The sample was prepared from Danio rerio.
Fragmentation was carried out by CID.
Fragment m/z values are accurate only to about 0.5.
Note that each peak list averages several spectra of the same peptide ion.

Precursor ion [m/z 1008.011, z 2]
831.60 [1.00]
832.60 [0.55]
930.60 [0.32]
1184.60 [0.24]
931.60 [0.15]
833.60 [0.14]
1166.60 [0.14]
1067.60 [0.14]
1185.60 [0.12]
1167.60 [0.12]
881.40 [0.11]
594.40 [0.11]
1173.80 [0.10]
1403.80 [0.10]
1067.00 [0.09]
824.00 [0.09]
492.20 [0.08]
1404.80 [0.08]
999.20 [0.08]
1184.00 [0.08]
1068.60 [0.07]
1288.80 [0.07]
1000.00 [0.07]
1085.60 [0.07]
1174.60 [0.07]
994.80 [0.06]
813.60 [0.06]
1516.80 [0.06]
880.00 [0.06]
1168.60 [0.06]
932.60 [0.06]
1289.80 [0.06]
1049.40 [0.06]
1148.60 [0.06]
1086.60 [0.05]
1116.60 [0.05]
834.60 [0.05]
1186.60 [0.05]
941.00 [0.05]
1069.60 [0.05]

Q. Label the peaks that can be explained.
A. 492.20 [y4]; 831.60 [y7]; 930.60 [y8]; 1116.60 [y9]; 1173.80 [y10]; 1288.80 [y11]; 1403.80 [y12]; 1516.80 [y13]; 1085.60 [b9]; 1184.60 [b10]; 813.60 [y7-H2O]; 594.40 [b5-H2O]; 881.40 [b8-H2O]; 1067.60 [b9-H2O]; 1166.60 [b10-H2O]; 999.20 [precursor-H2O++]; 832.60 [y7 isotope]; 931.60 [y8 isotope]; 1086.60 [b9 isotope]; 1185.60 [b10 isotope]; 1289.80 [y11 isotope]; 1404.80 [y12 isotope]

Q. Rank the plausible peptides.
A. EQLQLDDGWVPLETMLK (0.99)

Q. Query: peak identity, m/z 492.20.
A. The ion observed at m/z 492.20 is y4. It represents the last 4 residues (TMLK), charge 1+.

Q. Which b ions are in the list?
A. b9 and b10.